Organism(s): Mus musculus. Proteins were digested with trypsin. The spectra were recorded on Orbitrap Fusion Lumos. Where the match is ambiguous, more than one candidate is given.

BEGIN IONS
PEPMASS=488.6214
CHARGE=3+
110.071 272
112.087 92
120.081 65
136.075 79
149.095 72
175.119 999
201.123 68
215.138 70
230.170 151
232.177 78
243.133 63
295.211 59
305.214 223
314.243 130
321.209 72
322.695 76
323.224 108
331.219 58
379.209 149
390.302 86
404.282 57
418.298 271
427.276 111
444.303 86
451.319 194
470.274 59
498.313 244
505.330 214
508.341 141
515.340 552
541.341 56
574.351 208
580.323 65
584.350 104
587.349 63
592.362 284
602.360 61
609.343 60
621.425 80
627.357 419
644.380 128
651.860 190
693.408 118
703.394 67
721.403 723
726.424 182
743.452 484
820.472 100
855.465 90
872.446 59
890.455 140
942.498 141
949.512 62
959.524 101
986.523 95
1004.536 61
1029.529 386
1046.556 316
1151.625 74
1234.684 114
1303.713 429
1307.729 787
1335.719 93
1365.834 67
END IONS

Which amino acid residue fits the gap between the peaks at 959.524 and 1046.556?
A residue mass of 87.032, that of serine (S), matches the observed gap of 87.032.

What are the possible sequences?
[TMTpro]-LSSEVLDIQR
Probability correct: 90%
Next best: -

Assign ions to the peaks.
175.119 y1
644.380 y5
959.524 y8
1046.556 y9
418.298 b1
505.330 b2
592.362 b3
721.403 b4
820.472 b5
855.465 y7-NH3
942.498 y8-NH3
1029.529 y9-NH3
574.351 b3-H2O
703.394 b4-H2O
390.302 a1
693.408 a4
112.087 immonium R-NH3
305.214 whole tag

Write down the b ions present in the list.
b1, b2, b3, b4 and b5.

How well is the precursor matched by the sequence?
The calculated m/z is 488.6178, so the error is +7.3 ppm.

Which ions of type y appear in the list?
y1, y5, y8 and y9.

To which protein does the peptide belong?
Nebulette (Nebl, Q0II04), residues 392 to 401.